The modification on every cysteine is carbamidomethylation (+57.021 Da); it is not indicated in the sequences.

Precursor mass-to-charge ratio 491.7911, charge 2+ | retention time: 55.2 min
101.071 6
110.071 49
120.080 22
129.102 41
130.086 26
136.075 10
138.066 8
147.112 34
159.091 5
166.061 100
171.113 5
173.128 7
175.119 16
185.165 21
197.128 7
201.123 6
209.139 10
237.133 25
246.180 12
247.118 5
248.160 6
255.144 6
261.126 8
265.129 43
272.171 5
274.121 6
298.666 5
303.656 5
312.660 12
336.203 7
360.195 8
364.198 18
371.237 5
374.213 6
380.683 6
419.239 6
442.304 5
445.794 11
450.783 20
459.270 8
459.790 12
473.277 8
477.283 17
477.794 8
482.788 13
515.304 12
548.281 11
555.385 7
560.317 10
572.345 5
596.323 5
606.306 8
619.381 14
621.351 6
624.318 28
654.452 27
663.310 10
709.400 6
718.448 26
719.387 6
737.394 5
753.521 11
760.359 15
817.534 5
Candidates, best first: {"(+27.99)-HVVLM(+15.99)LVK": 0.90}
Modified residues: formylation on the N-terminus and oxidation on M5
Formula: C45H79N11O11S
Monoisotopic mass: 981.5681 Da
Bonds covered: 7 of 7
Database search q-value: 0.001
Observed mass: 981.568 Da
Assigned peaks:
101.071 6 ?
110.071 49 imm H
120.080 22 ?
129.102 41 y1-H2O
130.086 26 y1-NH3
136.075 10 ?
138.066 8 a1
147.112 34 y1
159.091 5 ?
166.061 100 b1
171.113 5 ?
173.128 7 ?
175.119 16 ?
185.165 21 ?
197.128 7 ?
201.123 6 ?
209.139 10 ?
237.133 25 a2
246.180 12 y2
247.118 5 b2-H2O
248.160 6 ?
255.144 6 ?
261.126 8 int. LM(+15.99)
265.129 43 b2
272.171 5 ?
274.121 6 ?
298.666 5 ?
303.656 5 b5-H2O(2+)
312.660 12 b5(2+)
336.203 7 a3
360.195 8 b6-H2O(2+)
364.198 18 b3
371.237 5 ?
374.213 6 int. LM(+15.99)L
380.683 6 ?
419.239 6 ?
442.304 5 y4-CH4SO
445.794 11 ?
450.783 20 ?
459.270 8 b4-H2O
459.790 12 prec-CH4SO(2+)
473.277 8 int. VLM(+15.99)L
477.283 17 b4
477.794 8 ?
482.788 13 prec-H2O(2+)
515.304 12 ?
548.281 11 ?
555.385 7 y5-CH4SO
560.317 10 b5-CH4SO
572.345 5 ?
596.323 5 a5
606.306 8 b5-H2O
619.381 14 y5
621.351 6 ?
624.318 28 b5
654.452 27 y6-CH4SO
663.310 10 ?
709.400 6 a6
718.448 26 y6
719.387 6 b6-H2O
737.394 5 b6
753.521 11 y7-CH4SO
760.359 15 ?
817.534 5 y7

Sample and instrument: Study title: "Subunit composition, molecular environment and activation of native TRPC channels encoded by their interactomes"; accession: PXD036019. Species in the dataset: Mus musculus and Rattus norvegicus. Sample details: material: brain plasma membrane-enriched fraction; genotype: TRPC1 knockout; treatment: affinity purification with anti-TRPC1 antibodies (1A+1B); extract: solubilised in ComplexioLyte CL-91. For digestion, trypsin was used.